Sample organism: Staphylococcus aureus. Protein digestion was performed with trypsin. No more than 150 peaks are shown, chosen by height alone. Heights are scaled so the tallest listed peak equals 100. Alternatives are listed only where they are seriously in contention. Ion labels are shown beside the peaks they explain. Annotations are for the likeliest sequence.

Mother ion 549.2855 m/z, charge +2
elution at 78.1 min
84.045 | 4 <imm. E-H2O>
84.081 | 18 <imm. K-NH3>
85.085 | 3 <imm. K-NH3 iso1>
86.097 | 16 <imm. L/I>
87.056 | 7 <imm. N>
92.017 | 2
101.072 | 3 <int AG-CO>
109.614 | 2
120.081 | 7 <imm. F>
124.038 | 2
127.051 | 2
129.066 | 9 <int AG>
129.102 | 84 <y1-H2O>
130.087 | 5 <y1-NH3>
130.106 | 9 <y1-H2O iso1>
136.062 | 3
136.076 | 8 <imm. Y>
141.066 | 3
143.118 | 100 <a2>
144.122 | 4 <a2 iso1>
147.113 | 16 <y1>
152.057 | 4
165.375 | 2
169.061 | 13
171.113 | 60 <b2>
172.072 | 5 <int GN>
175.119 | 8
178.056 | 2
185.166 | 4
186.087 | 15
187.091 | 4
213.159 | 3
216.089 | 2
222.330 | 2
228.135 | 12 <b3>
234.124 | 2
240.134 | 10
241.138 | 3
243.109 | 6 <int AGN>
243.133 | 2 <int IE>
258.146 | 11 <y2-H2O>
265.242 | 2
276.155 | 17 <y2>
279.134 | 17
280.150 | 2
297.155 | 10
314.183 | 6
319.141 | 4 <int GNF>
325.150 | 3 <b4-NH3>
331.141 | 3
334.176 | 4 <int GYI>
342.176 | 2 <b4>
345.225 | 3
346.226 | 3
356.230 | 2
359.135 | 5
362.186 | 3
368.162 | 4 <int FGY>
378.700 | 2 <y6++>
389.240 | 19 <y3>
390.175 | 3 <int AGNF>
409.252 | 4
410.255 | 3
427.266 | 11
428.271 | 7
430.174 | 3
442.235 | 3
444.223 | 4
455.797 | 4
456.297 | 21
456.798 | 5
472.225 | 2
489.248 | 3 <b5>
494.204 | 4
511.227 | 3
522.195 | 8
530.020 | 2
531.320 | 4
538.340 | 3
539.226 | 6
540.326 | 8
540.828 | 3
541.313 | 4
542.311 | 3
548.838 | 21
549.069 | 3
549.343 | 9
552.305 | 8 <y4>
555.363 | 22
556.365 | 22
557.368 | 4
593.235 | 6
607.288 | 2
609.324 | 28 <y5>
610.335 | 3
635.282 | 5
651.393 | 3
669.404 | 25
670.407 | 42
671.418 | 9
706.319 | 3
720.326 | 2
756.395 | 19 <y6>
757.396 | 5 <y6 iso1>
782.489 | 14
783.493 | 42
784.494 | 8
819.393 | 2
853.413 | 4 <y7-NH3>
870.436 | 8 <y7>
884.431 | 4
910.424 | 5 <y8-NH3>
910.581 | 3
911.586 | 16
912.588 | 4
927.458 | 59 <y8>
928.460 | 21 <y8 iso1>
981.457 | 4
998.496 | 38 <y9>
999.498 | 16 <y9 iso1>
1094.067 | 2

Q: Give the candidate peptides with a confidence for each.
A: VAGNFGYIEK
Confidence: secure, 99%
Not ruled out: none close
Likely also present: GQKINPIGLR [z=2] - y1 (175.119) | b2 (186.087) | b3 (314.183) | y3 (345.225) | b4 (427.266) | b5 (541.313) | y5 (555.363) | y6 (669.404) | y7 (782.489) | y8 (910.581)